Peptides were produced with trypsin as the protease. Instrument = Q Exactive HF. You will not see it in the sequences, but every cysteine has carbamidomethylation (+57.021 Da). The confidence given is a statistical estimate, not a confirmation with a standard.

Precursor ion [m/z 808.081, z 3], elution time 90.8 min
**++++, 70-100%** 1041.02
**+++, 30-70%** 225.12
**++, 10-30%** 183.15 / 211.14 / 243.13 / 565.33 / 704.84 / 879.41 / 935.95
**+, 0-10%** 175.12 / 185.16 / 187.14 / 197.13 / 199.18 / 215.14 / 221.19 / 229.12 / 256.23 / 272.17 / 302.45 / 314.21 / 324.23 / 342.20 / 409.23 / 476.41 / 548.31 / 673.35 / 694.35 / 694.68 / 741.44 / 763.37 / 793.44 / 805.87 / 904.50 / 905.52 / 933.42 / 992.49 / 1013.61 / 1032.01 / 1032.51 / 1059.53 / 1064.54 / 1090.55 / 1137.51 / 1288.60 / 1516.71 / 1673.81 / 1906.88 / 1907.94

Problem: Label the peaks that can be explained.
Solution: 175.12 y1 | 409.23 y3 | 565.33 y4 | 793.44 y6 | 704.84 y10++ | 805.87 y12++ | 879.41 y13++ | 935.95 y14++ | 992.49 y15++ | 1041.02 y16++ | 694.35 y16+++ | 1090.55 y17++ | 243.13 b2 | 342.20 b3 | 548.31 y4-NH3 | 1032.01 y16-H2O++ | 1032.51 y16-NH3++ | 225.12 b2-H2O | 215.14 a2 | 314.21 a3 | 183.15 int PL-CO | 197.13 int VP | 211.14 int PL | 229.12 int DL | 324.23 int PLL | 673.35 int PLLFSD | 694.68 y16+++ isotope

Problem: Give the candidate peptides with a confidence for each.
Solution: [+42.0106]-SLVPLLFSDWWQDLDRPHR [0.99]